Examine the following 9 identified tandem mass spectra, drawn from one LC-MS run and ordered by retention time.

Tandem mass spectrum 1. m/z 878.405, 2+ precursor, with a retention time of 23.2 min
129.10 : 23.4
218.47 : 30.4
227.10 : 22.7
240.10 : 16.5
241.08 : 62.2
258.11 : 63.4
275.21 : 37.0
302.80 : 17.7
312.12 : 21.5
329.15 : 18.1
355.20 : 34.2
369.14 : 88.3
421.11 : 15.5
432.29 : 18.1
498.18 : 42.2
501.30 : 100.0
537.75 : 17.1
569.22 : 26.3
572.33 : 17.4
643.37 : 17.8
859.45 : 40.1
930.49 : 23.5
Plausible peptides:
- (-17.03)-QEQEAEQASEAAPEKK, probability 99%
Theoretical neutral mass: 1754.7959 Da
Bond coverage: 10 of 15
Peak assignments:
129.10 : 23.4 "y1-H2O"
218.47 : 30.4 "n/a"
227.10 : 22.7 "internal-PE"
240.10 : 16.5 "internal-EQ-H2O"
241.08 : 62.2 "b2"
258.11 : 63.4 "internal-EQ"
275.21 : 37.0 "y2"
302.80 : 17.7 "n/a"
312.12 : 21.5 "n/a"
329.15 : 18.1 "internal-QEA"
355.20 : 34.2 "n/a"
369.14 : 88.3 "b3"
421.11 : 15.5 "n/a"
432.29 : 18.1 "n/a"
498.18 : 42.2 "b4"
501.30 : 100.0 "y4"
537.75 : 17.1 "n/a"
569.22 : 26.3 "b5"
572.33 : 17.4 "y5"
643.37 : 17.8 "y6"
859.45 : 40.1 "y8"
930.49 : 23.5 "y9"

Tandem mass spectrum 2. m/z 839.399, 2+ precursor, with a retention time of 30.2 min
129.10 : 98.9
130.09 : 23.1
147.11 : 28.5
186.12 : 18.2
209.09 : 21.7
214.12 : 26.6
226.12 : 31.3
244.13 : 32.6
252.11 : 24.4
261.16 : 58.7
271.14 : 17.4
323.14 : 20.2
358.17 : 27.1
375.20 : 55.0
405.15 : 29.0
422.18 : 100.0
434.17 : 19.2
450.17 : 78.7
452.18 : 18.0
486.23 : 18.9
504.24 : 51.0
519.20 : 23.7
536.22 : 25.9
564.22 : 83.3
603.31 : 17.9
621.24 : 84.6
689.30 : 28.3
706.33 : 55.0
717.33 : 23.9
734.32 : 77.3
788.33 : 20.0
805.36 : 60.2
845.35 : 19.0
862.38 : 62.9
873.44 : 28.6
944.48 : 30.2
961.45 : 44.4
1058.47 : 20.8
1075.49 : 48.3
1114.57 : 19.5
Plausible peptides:
- (-17.03)-QSNHNGLAGVNVENNK, probability 99%
Theoretical neutral mass: 1676.7867 Da
Bond coverage: 12 of 15
Peak assignments:
129.10 : 98.9 "y1-H2O"
130.09 : 23.1 "y1-NH3"
147.11 : 28.5 "y1"
186.12 : 18.2 "internal-VN-CO"
209.09 : 21.7 "n/a"
214.12 : 26.6 "internal-VN"
226.12 : 31.3 "n/a"
244.13 : 32.6 "y2-NH3"
252.11 : 24.4 "internal-NH"
261.16 : 58.7 "y2"
271.14 : 17.4 "internal-GVN"
323.14 : 20.2 "n/a"
358.17 : 27.1 "y3-NH3"
375.20 : 55.0 "y3"
405.15 : 29.0 "n/a"
422.18 : 100.0 "a4"
434.17 : 19.2 "n/a"
450.17 : 78.7 "b4"
452.18 : 18.0 "n/a"
486.23 : 18.9 "y4-H2O"
504.24 : 51.0 "y4"
519.20 : 23.7 "n/a"
536.22 : 25.9 "a5"
564.22 : 83.3 "b5"
603.31 : 17.9 "y5"
621.24 : 84.6 "b6"
689.30 : 28.3 "n/a"
706.33 : 55.0 "a7"
717.33 : 23.9 "n/a"
734.32 : 77.3 "b7"
788.33 : 20.0 "b8-NH3"
805.36 : 60.2 "b8"
845.35 : 19.0 "b9-NH3"
862.38 : 62.9 "b9"
873.44 : 28.6 "y8"
944.48 : 30.2 "y9"
961.45 : 44.4 "b10"
1058.47 : 20.8 "b11-NH3"
1075.49 : 48.3 "b11"
1114.57 : 19.5 "n/a"

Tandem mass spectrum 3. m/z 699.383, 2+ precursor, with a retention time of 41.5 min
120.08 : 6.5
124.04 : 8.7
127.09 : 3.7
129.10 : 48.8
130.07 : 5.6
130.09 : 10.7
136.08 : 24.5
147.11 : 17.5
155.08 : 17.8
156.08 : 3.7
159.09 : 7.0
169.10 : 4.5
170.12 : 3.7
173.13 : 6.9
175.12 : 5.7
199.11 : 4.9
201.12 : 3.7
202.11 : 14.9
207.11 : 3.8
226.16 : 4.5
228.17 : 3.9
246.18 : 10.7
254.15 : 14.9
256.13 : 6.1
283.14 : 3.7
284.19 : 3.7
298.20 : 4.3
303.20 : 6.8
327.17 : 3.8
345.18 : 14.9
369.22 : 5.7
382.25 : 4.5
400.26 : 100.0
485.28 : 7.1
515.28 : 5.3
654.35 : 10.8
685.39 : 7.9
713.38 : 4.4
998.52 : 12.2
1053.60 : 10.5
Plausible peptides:
- KTDPSALGIDPGVK, probability 99%
Theoretical neutral mass: 1396.7562 Da
Bond coverage: 7 of 13
Peak assignments:
120.08 : 6.5 "n/a"
124.04 : 8.7 "n/a"
127.09 : 3.7 "internal-PG-CO"
129.10 : 48.8 "y1-H2O"
130.07 : 5.6 "n/a"
130.09 : 10.7 "y1-NH3"
136.08 : 24.5 "n/a"
147.11 : 17.5 "y1"
155.08 : 17.8 "internal-PG"
156.08 : 3.7 "n/a"
159.09 : 7.0 "n/a"
169.10 : 4.5 "n/a"
170.12 : 3.7 "n/a"
173.13 : 6.9 "n/a"
175.12 : 5.7 "n/a"
199.11 : 4.9 "n/a"
201.12 : 3.7 "n/a"
202.11 : 14.9 "n/a"
207.11 : 3.8 "n/a"
226.16 : 4.5 "n/a"
228.17 : 3.9 "y2-H2O"
246.18 : 10.7 "y2"
254.15 : 14.9 "internal-PGV"
256.13 : 6.1 "internal-PSA"
283.14 : 3.7 "n/a"
284.19 : 3.7 "n/a"
298.20 : 4.3 "n/a"
303.20 : 6.8 "y3"
327.17 : 3.8 "b3-H2O"
345.18 : 14.9 "b3"
369.22 : 5.7 "internal-PSAL"
382.25 : 4.5 "y4-H2O"
400.26 : 100.0 "y4"
485.28 : 7.1 "n/a"
515.28 : 5.3 "y5"
654.35 : 10.8 "n/a"
685.39 : 7.9 "y7"
713.38 : 4.4 "b7"
998.52 : 12.2 "b10"
1053.60 : 10.5 "y11"

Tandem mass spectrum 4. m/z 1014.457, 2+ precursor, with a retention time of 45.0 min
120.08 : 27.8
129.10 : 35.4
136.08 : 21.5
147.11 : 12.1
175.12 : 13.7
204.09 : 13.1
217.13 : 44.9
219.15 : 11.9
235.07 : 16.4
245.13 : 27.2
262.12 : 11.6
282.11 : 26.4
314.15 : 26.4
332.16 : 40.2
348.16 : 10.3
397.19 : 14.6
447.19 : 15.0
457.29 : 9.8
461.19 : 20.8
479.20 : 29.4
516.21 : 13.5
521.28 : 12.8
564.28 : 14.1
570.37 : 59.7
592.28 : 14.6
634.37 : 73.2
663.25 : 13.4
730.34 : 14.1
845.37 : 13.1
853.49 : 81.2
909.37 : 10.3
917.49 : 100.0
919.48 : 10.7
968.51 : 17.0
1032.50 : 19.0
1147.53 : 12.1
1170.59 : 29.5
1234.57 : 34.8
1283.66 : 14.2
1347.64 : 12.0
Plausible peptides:
- DSPFSM(+15.99)ISDDPADIRAM(+15.99)K, probability 99%
Theoretical neutral mass: 2026.8976 Da
Bond coverage: 9 of 17
Peak assignments:
120.08 : 27.8 "Imm-F"
129.10 : 35.4 "y1-H2O"
136.08 : 21.5 "n/a"
147.11 : 12.1 "y1"
175.12 : 13.7 "n/a"
204.09 : 13.1 "n/a"
217.13 : 44.9 "n/a"
219.15 : 11.9 "n/a"
235.07 : 16.4 "n/a"
245.13 : 27.2 "n/a"
262.12 : 11.6 "n/a"
282.11 : 26.4 "b3-H2O"
314.15 : 26.4 "internal-SPF-H2O"
332.16 : 40.2 "internal-SPF"
348.16 : 10.3 "y3-NH3"
397.19 : 14.6 "n/a"
447.19 : 15.0 "b4"
457.29 : 9.8 "y4-CH4SO"
461.19 : 20.8 "n/a"
479.20 : 29.4 "internal-PFSM(+15.99)"
516.21 : 13.5 "b5-H2O"
521.28 : 12.8 "y4"
564.28 : 14.1 "n/a"
570.37 : 59.7 "y5-CH4SO"
592.28 : 14.6 "internal-PFSM(+15.99)I"
634.37 : 73.2 "y5"
663.25 : 13.4 "b6-H2O"
730.34 : 14.1 "b7-CH4SO"
845.37 : 13.1 "n/a"
853.49 : 81.2 "y8-CH4SO"
909.37 : 10.3 "n/a"
917.49 : 100.0 "y8"
919.48 : 10.7 "n/a"
968.51 : 17.0 "y9-CH4SO"
1032.50 : 19.0 "y9"
1147.53 : 12.1 "y10"
1170.59 : 29.5 "n/a"
1234.57 : 34.8 "y11"
1283.66 : 14.2 "y12-CH4SO"
1347.64 : 12.0 "y12"

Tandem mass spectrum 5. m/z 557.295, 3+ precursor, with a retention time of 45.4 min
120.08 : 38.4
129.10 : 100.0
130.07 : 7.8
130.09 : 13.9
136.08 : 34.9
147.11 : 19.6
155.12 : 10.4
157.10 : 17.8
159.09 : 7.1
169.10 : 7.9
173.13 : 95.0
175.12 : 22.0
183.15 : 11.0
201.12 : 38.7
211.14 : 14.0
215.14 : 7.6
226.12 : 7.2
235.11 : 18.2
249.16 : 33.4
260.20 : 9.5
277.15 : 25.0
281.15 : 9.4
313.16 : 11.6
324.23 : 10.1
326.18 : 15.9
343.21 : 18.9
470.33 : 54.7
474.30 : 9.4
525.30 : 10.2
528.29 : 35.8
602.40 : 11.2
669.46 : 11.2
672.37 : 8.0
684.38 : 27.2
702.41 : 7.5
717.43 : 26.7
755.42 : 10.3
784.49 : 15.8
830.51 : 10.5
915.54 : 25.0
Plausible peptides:
- DKAPLFNEAGVGQPAR, probability 90%
Theoretical neutral mass: 1668.8584 Da
Bond coverage: 7 of 15
Peak assignments:
120.08 : 38.4 "Imm-F"
129.10 : 100.0 "n/a"
130.07 : 7.8 "n/a"
130.09 : 13.9 "n/a"
136.08 : 34.9 "n/a"
147.11 : 19.6 "n/a"
155.12 : 10.4 "n/a"
157.10 : 17.8 "n/a"
159.09 : 7.1 "n/a"
169.10 : 7.9 "n/a"
173.13 : 95.0 "n/a"
175.12 : 22.0 "y1"
183.15 : 11.0 "n/a"
201.12 : 38.7 "n/a"
211.14 : 14.0 "n/a"
215.14 : 7.6 "n/a"
226.12 : 7.2 "b2-H2O"
235.11 : 18.2 "n/a"
249.16 : 33.4 "n/a"
260.20 : 9.5 "n/a"
277.15 : 25.0 "n/a"
281.15 : 9.4 "n/a"
313.16 : 11.6 "n/a"
324.23 : 10.1 "n/a"
326.18 : 15.9 "y3-NH3"
343.21 : 18.9 "y3"
470.33 : 54.7 "n/a"
474.30 : 9.4 "n/a"
525.30 : 10.2 "b5"
528.29 : 35.8 "y5"
602.40 : 11.2 "n/a"
669.46 : 11.2 "n/a"
672.37 : 8.0 "b6"
684.38 : 27.2 "y7"
702.41 : 7.5 "n/a"
717.43 : 26.7 "n/a"
755.42 : 10.3 "y8"
784.49 : 15.8 "n/a"
830.51 : 10.5 "n/a"
915.54 : 25.0 "n/a"

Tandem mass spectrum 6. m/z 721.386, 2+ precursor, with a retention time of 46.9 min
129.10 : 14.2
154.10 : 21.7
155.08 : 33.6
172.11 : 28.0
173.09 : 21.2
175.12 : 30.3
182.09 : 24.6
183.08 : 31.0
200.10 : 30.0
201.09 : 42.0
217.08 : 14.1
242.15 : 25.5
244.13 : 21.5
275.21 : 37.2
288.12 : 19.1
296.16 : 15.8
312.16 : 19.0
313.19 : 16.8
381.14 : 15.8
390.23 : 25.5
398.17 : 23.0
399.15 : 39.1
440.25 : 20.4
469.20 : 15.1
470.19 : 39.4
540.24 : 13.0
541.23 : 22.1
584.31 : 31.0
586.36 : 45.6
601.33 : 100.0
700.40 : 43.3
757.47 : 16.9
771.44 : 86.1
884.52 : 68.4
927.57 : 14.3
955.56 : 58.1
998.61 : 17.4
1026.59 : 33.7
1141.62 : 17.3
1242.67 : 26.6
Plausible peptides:
- QATDAALAVPLSER, probability 99%
Theoretical neutral mass: 1440.7573 Da
Bond coverage: 9 of 13
Peak assignments:
129.10 : 14.2 "n/a"
154.10 : 21.7 "n/a"
155.08 : 33.6 "internal-AT-H2O"
172.11 : 28.0 "a2"
173.09 : 21.2 "internal-AT"
175.12 : 30.3 "y1"
182.09 : 24.6 "b2-H2O"
183.08 : 31.0 "b2-NH3"
200.10 : 30.0 "b2"
201.09 : 42.0 "n/a"
217.08 : 14.1 "internal-TD"
242.15 : 25.5 "n/a"
244.13 : 21.5 "n/a"
275.21 : 37.2 "n/a"
288.12 : 19.1 "internal-ATD"
296.16 : 15.8 "n/a"
312.16 : 19.0 "n/a"
313.19 : 16.8 "n/a"
381.14 : 15.8 "n/a"
390.23 : 25.5 "n/a"
398.17 : 23.0 "b4-H2O"
399.15 : 39.1 "b4-NH3"
440.25 : 20.4 "n/a"
469.20 : 15.1 "b5-H2O"
470.19 : 39.4 "b5-NH3"
540.24 : 13.0 "b6-H2O"
541.23 : 22.1 "b6-NH3"
584.31 : 31.0 "y5-NH3"
586.36 : 45.6 "n/a"
601.33 : 100.0 "y5"
700.40 : 43.3 "y6"
757.47 : 16.9 "n/a"
771.44 : 86.1 "y7"
884.52 : 68.4 "y8"
927.57 : 14.3 "n/a"
955.56 : 58.1 "y9"
998.61 : 17.4 "n/a"
1026.59 : 33.7 "y10"
1141.62 : 17.3 "y11"
1242.67 : 26.6 "y12"

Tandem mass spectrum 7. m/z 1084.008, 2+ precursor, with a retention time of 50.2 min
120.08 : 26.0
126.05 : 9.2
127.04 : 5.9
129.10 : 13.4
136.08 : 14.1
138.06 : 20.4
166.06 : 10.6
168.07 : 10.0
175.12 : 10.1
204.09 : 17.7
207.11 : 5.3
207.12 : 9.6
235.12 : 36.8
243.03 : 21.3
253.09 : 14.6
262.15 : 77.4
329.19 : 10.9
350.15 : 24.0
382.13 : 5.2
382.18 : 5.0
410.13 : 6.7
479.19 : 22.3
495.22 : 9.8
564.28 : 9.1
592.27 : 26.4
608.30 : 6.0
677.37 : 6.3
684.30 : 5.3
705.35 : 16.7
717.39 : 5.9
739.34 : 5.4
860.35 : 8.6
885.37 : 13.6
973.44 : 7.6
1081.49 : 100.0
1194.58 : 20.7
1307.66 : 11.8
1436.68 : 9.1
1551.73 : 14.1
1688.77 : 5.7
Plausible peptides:
- YAFPHDELLPVSNSYGDSR, probability 99%
Theoretical neutral mass: 2166.0018 Da
Bond coverage: 11 of 18
Peak assignments:
120.08 : 26.0 "Imm-F"
126.05 : 9.2 "n/a"
127.04 : 5.9 "n/a"
129.10 : 13.4 "n/a"
136.08 : 14.1 "Imm-Y"
138.06 : 20.4 "n/a"
166.06 : 10.6 "n/a"
168.07 : 10.0 "n/a"
175.12 : 10.1 "y1"
204.09 : 17.7 "n/a"
207.11 : 5.3 "a2"
207.12 : 9.6 "internal-PH-CO"
235.12 : 36.8 "internal-PH"
243.03 : 21.3 "n/a"
253.09 : 14.6 "internal-HD"
262.15 : 77.4 "y2"
329.19 : 10.9 "n/a"
350.15 : 24.0 "internal-PHD"
382.13 : 5.2 "internal-HDE"
382.18 : 5.0 "b3"
410.13 : 6.7 "n/a"
479.19 : 22.3 "internal-PHDE"
495.22 : 9.8 "internal-HDEL"
564.28 : 9.1 "n/a"
592.27 : 26.4 "internal-PHDEL"
608.30 : 6.0 "n/a"
677.37 : 6.3 "n/a"
684.30 : 5.3 "y6"
705.35 : 16.7 "n/a"
717.39 : 5.9 "n/a"
739.34 : 5.4 "n/a"
860.35 : 8.6 "b7"
885.37 : 13.6 "y8"
973.44 : 7.6 "b8"
1081.49 : 100.0 "y10"
1194.58 : 20.7 "y11"
1307.66 : 11.8 "y12"
1436.68 : 9.1 "y13"
1551.73 : 14.1 "y14"
1688.77 : 5.7 "y15"

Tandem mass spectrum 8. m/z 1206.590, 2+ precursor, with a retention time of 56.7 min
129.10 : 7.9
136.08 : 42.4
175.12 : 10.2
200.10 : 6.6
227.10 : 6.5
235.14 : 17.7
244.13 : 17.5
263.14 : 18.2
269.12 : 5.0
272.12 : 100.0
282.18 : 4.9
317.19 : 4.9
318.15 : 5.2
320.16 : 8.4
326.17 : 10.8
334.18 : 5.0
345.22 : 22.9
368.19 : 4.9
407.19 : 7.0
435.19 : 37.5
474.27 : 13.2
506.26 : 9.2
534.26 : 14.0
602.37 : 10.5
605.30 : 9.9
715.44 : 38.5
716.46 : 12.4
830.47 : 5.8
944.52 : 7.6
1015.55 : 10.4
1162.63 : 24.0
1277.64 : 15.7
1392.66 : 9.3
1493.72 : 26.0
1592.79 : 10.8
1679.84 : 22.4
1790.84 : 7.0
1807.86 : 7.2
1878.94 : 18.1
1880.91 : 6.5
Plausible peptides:
- DGVYVAQSVTDDFANDLKEGLR, probability 99%
Theoretical neutral mass: 2411.1605 Da
Bond coverage: 18 of 21
Peak assignments:
129.10 : 7.9 "n/a"
136.08 : 42.4 "Imm-Y"
175.12 : 10.2 "y1"
200.10 : 6.6 "internal-AQ"
227.10 : 6.5 "n/a"
235.14 : 17.7 "internal-VY-CO"
244.13 : 17.5 "a3"
263.14 : 18.2 "internal-VY"
269.12 : 5.0 "n/a"
272.12 : 100.0 "b3"
282.18 : 4.9 "n/a"
317.19 : 4.9 "n/a"
318.15 : 5.2 "n/a"
320.16 : 8.4 "internal-GVY"
326.17 : 10.8 "n/a"
334.18 : 5.0 "internal-YVA"
345.22 : 22.9 "y3"
368.19 : 4.9 "n/a"
407.19 : 7.0 "a4"
435.19 : 37.5 "b4"
474.27 : 13.2 "y4"
506.26 : 9.2 "n/a"
534.26 : 14.0 "b5"
602.37 : 10.5 "y5"
605.30 : 9.9 "b6"
715.44 : 38.5 "y6"
716.46 : 12.4 "n/a"
830.47 : 5.8 "y7"
944.52 : 7.6 "y8"
1015.55 : 10.4 "y9"
1162.63 : 24.0 "y10"
1277.64 : 15.7 "y11"
1392.66 : 9.3 "y12"
1493.72 : 26.0 "y13"
1592.79 : 10.8 "y14"
1679.84 : 22.4 "y15"
1790.84 : 7.0 "y16-NH3"
1807.86 : 7.2 "y16"
1878.94 : 18.1 "y17"
1880.91 : 6.5 "n/a"

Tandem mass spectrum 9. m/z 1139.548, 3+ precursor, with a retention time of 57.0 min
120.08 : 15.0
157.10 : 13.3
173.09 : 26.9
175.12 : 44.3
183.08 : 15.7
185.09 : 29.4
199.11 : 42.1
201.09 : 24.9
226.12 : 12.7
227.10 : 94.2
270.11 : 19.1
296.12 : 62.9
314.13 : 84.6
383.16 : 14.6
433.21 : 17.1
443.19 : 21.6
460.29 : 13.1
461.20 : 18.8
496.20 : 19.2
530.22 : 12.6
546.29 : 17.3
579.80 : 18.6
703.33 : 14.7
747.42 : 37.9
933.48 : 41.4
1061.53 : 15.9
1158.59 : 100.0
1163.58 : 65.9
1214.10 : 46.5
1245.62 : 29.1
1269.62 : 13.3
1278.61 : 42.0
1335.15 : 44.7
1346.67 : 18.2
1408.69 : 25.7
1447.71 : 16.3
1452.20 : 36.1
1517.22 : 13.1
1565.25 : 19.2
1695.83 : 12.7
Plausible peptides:
- EASPESFLETPVYRDTFTTSPQGETWTAIR, probability 99%
Theoretical neutral mass: 3415.6208 Da
Bond coverage: 17 of 29
Peak assignments:
120.08 : 15.0 "Imm-F"
157.10 : 13.3 "internal-SP-CO"
173.09 : 26.9 "a2"
175.12 : 44.3 "y1"
183.08 : 15.7 "b2-H2O"
185.09 : 29.4 "internal-SP"
199.11 : 42.1 "internal-TP"
201.09 : 24.9 "b2"
226.12 : 12.7 "internal-PQ"
227.10 : 94.2 "internal-PE"
270.11 : 19.1 "b3-H2O"
296.12 : 62.9 "internal-SPE-H2O"
314.13 : 84.6 "internal-SPE"
383.16 : 14.6 "n/a"
433.21 : 17.1 "n/a"
443.19 : 21.6 "n/a"
460.29 : 13.1 "y4"
461.20 : 18.8 "internal-PESF"
496.20 : 19.2 "b5-H2O"
530.22 : 12.6 "n/a"
546.29 : 17.3 "n/a"
579.80 : 18.6 "y10^2"
703.33 : 14.7 "internal-PESFLE"
747.42 : 37.9 "y6"
933.48 : 41.4 "y8"
1061.53 : 15.9 "y9"
1158.59 : 100.0 "y10"
1163.58 : 65.9 "y20^2"
1214.10 : 46.5 "y21^2"
1245.62 : 29.1 "y11"
1269.62 : 13.3 "n/a"
1278.61 : 42.0 "y22^2"
1335.15 : 44.7 "y23^2"
1346.67 : 18.2 "y12"
1408.69 : 25.7 "y24^2"
1447.71 : 16.3 "y13"
1452.20 : 36.1 "y25^2"
1517.22 : 13.1 "n/a"
1565.25 : 19.2 "n/a"
1695.83 : 12.7 "y15"

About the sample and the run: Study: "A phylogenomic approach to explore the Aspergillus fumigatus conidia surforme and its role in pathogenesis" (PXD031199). Conditions of this sample: material: conidial surface peptides (trypsin shaving); medium: potato dextrose agar. Cleaved with trypsin. Data acquired on Q Exactive HF.